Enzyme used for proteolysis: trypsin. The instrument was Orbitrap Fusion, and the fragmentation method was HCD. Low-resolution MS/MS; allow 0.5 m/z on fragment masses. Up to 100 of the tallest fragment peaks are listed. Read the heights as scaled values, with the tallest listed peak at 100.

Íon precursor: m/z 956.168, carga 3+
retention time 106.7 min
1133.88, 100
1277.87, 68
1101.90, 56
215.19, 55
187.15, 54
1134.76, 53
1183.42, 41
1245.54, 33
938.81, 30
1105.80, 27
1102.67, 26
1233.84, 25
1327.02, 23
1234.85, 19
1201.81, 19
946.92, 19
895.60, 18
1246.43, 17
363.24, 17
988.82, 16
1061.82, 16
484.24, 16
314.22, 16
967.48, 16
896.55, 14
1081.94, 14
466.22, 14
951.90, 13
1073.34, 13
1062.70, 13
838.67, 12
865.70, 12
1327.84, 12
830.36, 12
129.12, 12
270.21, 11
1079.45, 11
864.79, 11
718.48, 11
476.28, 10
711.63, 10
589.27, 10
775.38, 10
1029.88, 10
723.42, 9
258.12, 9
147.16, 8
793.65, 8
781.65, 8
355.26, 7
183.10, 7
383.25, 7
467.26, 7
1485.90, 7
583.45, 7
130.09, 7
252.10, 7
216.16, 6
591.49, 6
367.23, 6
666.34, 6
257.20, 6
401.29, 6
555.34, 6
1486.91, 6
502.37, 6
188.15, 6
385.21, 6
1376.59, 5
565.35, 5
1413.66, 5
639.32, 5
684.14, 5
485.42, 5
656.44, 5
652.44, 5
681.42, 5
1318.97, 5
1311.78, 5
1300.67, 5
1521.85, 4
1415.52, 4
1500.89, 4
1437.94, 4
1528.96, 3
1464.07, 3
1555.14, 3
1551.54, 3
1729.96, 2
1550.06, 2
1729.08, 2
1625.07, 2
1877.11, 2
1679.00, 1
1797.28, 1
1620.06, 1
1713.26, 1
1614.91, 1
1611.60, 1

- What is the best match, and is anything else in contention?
  * TLVSTVGSM[Oxidation]VFNEGEAQRLIEILSEK, probability 99%

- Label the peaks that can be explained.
  y20 2+ = 1133.88, b2 = 215.19, a2 = 187.15, y21 2+ = 1183.42, y16 2+ = 938.81, y22 2+ = 1233.84, y24 2+ = 1327.02, y3 = 363.24, y18 2+ = 1061.82, b5-H2O = 484.24, b3 = 314.22, y1-H2O = 129.12, y6 = 718.48, y4 = 476.28, y5 = 589.27, b15-H2O 2+ = 775.38, y2-H2O = 258.12, y1 = 147.16, b4-H2O = 383.25, y13 = 1485.90, b6-H2O = 583.45, b4 = 401.29, y13 M+1 = 1486.91, b5 = 502.37, b5-H2O M+1 = 485.42, y15 M+1 = 1729.96, y15 = 1729.08, y14 = 1614.91

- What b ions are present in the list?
  b2, b3, b4 and b5.

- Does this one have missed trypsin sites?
  1, on the C-terminal side of R18.

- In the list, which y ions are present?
  y1, y3, y4, y5, y6, y13, y14, y15, y16, y18, y20, y21, y22 and y24.